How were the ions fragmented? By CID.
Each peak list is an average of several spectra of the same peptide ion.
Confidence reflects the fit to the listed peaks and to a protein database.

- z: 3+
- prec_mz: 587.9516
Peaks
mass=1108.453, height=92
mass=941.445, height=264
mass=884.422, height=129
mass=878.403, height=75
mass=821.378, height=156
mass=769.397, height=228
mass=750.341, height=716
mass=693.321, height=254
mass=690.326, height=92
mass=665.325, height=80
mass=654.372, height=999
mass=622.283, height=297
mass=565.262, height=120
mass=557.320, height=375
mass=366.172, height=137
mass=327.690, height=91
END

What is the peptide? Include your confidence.
1. DLHAGAGAGAGDDPPAELK 0.99

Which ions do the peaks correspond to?
327.69 is y6++ | 366.17 is b3 | 557.32 is y5 | 565.26 is b6 | 622.28 is b7 | 654.37 is y6 | 665.33 is a8 | 693.32 is b8 | 750.34 is b9 | 769.40 is y7 | 821.38 is b10 | 878.40 is b11 | 884.42 is y8 | 941.45 is y9 | 1108.45 is b13

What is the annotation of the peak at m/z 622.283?
m/z 622.283, ion b7, the first 7 residues (DLHAGAG), charge 1+.